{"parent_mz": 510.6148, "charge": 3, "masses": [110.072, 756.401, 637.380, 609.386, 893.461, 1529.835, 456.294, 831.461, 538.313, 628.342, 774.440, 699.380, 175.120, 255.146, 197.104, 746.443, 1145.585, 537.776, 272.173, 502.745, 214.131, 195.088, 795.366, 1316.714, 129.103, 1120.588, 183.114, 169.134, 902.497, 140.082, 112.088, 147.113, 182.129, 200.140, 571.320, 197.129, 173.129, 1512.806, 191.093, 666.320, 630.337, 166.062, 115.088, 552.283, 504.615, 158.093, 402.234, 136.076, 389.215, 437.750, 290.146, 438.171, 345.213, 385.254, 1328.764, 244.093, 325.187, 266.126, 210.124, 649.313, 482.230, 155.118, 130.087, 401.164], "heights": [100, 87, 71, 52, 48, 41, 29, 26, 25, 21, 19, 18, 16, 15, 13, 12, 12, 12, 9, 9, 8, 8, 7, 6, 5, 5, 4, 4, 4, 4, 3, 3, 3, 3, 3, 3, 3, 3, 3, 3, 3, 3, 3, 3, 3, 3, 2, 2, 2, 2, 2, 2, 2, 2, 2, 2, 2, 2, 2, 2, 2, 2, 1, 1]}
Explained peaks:
ion	m/z
y1 +R	175.120
y2 +P	272.173
y3 +L	385.254
y4 +A	456.294
y5 +D	571.320
y6 +G	628.342
y7 +A	699.380
y8 +G	756.401
y9 +H	893.461
y12 +AGV	1120.588
y14 +PV	1316.714
b2 +GR	214.131
b6	538.313
b7 +V	637.380
b8 +H	774.440
b9 +G	831.461
b10 +A	902.497
b12^2 +GD	537.776
b13 +A	1145.585
y1-17	158.093
y2-17	255.146
y12-17^2	552.283
b2-17	197.104
a7	609.386
a8	746.443
p-18^3	504.615
p	1529.835
internal PV-28	169.134
internal HG	195.088
internal PV	197.129
internal AGD	244.093
internal HGA	266.126
internal PVAG	325.187
immonium H	110.072
immonium R-17	112.088
Sequence: GRPVAGVHGAGDALPR
Estimated confidence: 0.99
Modified residues: none | Elemental formula: C65H108N24O19 | Precursor error: +0.2 ppm | Intensity explained: 89% | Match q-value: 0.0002 | Source protein: 27 kDa antigen Cfp30B (SRIMR7_09965, A0ABY3YXH5) | Species: Streptomyces rimosus | Precursor neutral mass: 1528.823 Da

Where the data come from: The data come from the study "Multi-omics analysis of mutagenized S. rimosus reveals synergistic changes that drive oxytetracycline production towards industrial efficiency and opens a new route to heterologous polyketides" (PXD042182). The origin of the sample is Streptomyces rimosus subsp. rimosus. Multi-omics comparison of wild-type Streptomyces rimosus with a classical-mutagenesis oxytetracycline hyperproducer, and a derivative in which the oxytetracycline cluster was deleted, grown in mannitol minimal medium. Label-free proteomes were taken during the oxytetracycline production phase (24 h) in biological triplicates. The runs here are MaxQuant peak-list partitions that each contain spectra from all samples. Experimental condition: material: cells. The proteins were cleaved with trypsin. Acquisition instrument: Q Exactive HF. Where isotope peaks gave a fragment's charge, it was converted to its singly charged m/z.